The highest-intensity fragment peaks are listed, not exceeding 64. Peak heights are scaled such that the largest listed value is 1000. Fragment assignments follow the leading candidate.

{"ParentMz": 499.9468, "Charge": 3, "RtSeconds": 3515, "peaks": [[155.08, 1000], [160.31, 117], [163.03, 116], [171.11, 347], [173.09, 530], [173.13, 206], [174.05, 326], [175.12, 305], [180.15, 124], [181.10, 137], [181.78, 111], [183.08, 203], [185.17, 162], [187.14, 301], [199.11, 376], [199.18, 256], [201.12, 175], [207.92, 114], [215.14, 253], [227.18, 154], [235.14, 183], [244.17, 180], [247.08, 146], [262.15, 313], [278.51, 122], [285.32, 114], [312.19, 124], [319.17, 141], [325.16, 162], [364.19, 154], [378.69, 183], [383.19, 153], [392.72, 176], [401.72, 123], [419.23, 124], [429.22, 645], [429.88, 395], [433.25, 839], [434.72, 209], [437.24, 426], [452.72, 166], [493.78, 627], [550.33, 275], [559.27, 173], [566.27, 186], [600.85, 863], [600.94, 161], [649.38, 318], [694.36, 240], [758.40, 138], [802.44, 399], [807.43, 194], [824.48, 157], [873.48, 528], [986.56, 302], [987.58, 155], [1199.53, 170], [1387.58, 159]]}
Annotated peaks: y_2 = 244.17; y_7 = 802.44; y_7++ = 401.72; y_8 = 873.48; y_8++ = 437.24; y_9 = 986.56; y_9++ = 493.78; y_10++ = 550.33; y_11++ = 600.85; y_12++ = 649.38; y_12+++ = 433.25; y_7-H2O++ = 392.72; b_2-H2O = 183.08; a_2 = 173.09; internal-PTI = 312.19
Suggested sequence: EAPTIIATTERAPK
Estimated probability: 0.99
Formula: C65H112N18O22; Theoretical neutral mass: 1496.8199 Da; Precursor error: -0.9 ppm; Intensity explained: 38%; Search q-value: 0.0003; Protein match: 2,5-diamino-6-ribosylamino-4(3H)-pyrimidinone 5'-phosphate reductase (ribD2, O66747); Position in protein: 97-110

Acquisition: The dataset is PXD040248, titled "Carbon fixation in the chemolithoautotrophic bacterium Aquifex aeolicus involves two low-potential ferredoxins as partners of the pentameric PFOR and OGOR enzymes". Origin (species): Aquifex aeolicus. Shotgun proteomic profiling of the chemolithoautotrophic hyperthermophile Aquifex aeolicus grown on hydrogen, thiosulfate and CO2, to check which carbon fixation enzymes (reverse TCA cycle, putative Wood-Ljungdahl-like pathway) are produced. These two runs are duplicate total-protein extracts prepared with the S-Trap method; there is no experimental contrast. Digestion of the proteins employed trypsin. How were the spectra acquired? On Q Exactive, using HCD.